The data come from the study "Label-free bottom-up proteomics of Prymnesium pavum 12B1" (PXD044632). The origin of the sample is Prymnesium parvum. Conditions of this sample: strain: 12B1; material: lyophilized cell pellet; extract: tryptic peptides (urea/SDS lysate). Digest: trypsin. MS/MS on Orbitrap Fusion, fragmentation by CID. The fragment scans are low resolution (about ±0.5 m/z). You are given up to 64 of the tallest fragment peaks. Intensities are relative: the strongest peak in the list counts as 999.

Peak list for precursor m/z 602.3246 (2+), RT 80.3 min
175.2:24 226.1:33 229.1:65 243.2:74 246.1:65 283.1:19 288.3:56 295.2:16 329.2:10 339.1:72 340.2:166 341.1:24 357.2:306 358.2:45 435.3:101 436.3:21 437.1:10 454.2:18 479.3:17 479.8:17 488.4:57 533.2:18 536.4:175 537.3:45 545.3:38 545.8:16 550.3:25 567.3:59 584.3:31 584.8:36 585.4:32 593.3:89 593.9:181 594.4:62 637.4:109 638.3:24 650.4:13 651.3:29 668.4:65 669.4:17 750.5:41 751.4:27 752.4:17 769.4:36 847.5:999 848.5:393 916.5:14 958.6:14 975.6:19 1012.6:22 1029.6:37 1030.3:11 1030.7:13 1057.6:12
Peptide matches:
1. GGNQPLTTFLR | 0.99
Modified residues: none; Precursor error: -5.1 ppm; Intensity explained: 79%; Bonds covered: 9 of 10; Precursor neutral mass: 1202.635 Da
Fragment assignments:
175.2,y(1)
229.1,b(3)
288.3,y(2)
339.1,b(4)-H2O
340.2,b(4)-NH3
357.2,b(4)
358.2,b(4) iso1
435.3,y(3)
488.4,y(8)++
536.4,y(4)
537.3,y(4) iso1
545.3,y(9)++
550.3,b(6)-NH3
567.3,b(6)
593.3,precursor-H2O++
637.4,y(5)
638.3,y(5) iso1
650.4,b(7)-H2O
651.3,b(7)-NH3
668.4,b(7)
669.4,b(7) iso1
750.5,y(6)
769.4,b(8)
847.5,y(7)
848.5,y(7) iso1
916.5,b(9)
1012.6,b(10)-NH3
1029.6,b(10)